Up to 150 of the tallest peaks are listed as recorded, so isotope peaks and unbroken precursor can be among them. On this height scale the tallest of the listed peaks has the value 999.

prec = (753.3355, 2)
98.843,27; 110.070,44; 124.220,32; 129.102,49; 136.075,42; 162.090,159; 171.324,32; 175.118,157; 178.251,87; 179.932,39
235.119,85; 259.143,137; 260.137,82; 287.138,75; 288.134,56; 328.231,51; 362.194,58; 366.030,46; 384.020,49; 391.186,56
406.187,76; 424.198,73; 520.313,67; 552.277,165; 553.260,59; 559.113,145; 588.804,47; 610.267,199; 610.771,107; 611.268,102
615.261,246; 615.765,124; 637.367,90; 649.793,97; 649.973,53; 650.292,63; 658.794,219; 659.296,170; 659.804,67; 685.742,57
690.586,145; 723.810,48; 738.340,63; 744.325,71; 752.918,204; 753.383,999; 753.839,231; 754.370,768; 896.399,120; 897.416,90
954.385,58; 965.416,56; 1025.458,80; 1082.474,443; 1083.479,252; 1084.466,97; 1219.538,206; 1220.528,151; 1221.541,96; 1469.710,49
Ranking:
* [Acetyl]-FPHGESAADVYDR (prob. 0.80)
Measured neutral mass: 1504.656 Da
Assigned peaks: [(110.07, "imm(H)"), (136.08, "imm(Y)"), (162.09, "a1"), (175.12, "y1"), (235.12, "int. PH"), (259.14, "a2"), (287.14, "b2"), (406.19, "b3-H2O"), (424.20, "b3"), (552.28, "y4"), (610.27, "b5"), (611.27, "b5 iso1"), (649.79, "y12-H2O 2+"), (650.29, "y12-H2O 2+ iso1"), (658.79, "y12 2+"), (659.30, "y12 2+ iso1"), (738.34, "y6"), (744.33, "prec-H2O 2+"), (896.40, "y8"), (954.39, "b9"), (1025.46, "y9"), (1082.47, "y10"), (1083.48, "y10 iso1"), (1219.54, "y11")]

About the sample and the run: Protease: trypsin. Ions fragmented via HCD.